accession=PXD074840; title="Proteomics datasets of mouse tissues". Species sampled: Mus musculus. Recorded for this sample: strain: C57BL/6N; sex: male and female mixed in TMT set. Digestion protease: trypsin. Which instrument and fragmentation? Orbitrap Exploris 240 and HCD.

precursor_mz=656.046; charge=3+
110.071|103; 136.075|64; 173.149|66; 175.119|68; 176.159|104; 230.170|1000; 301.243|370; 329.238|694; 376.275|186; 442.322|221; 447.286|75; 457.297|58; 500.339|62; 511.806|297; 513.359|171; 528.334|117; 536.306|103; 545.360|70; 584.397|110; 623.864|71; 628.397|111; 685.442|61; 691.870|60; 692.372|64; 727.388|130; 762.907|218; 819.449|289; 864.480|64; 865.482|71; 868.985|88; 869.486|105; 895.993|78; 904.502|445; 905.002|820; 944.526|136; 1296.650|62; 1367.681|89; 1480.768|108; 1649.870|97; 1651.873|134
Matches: {"[TMT6plex]-VIAATGSDEK[TMT6plex]C[Carbamidomethyl]K[TMT6plex]": "99%"}
PTMs: a TMT 6/10/11-plex tag on the N-terminus, a TMT 6/10/11-plex tag on K10, carbamidomethylation on C11 and a TMT 6/10/11-plex tag on K12
Matched intensity: 58%
Backbone bonds with an ion: 9 of 11
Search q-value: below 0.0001
From protein: Quinone oxidoreductase-like protein 2 (Cryzl2, Q3UNZ8)
Taxon: Mus musculus
Neutral mass: 1965.116 Da
Stretches of unproven order: G6-D8
Identified fragments: 230.17 (intact tag), 301.24 (a1), 329.24 (b1), 376.28 (y1), 442.32 (b2), 447.29 (y3²⁺), 511.81 (y4²⁺), 513.36 (b3), 536.31 (y2), 584.40 (b4), 685.44 (b5), 691.87 (y8²⁺), 692.37 (y8²⁺ M+1), 727.39 (y9²⁺), 762.91 (y10²⁺), 819.45 (y11²⁺), 944.53 (b8)